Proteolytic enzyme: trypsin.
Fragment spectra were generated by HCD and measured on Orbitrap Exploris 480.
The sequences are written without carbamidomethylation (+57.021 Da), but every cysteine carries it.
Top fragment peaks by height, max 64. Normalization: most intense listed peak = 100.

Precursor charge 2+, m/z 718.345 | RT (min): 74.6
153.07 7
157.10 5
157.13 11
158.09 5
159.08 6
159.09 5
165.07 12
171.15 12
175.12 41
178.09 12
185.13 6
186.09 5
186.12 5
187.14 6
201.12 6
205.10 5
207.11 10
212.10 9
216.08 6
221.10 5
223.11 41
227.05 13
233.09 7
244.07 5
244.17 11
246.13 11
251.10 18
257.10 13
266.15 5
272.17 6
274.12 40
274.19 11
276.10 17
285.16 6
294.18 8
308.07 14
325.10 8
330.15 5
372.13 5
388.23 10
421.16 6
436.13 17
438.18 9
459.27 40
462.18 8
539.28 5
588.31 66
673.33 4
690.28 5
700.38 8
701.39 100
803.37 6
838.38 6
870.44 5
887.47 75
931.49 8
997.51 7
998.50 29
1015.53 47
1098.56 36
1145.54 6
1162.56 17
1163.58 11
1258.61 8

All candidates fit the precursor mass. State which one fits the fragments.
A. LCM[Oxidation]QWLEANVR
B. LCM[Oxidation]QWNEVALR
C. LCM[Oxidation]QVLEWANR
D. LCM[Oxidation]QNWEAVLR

It's A: LCM[Oxidation]QWLEANVR. b and y ion matches: 11 for A, 8 for B, 6 for C and 7 for D.

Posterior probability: 99%
Annotation:
158.09 → y1-NH3+
159.09 → imm(W)
175.12 → y1+
186.09 → int AN
246.13 → a2+
274.12 → b2+
274.19 → y2+
276.10 → int M[Oxidation]Q
285.16 → int ANV
308.07 → int CM[Oxidation]
388.23 → y3+
421.16 → b3+
436.13 → int CM[Oxidation]Q
459.27 → y4+
462.18 → int M[Oxidation]QW
588.31 → y5+
701.39 → y6+
870.44 → y7-NH3+
887.47 → y7+
997.51 → y8-H2O+
998.50 → y8-NH3+
1015.53 → y8+
1098.56 → y9-CH4SO+
1145.54 → y9-NH3+
1162.56 → y9+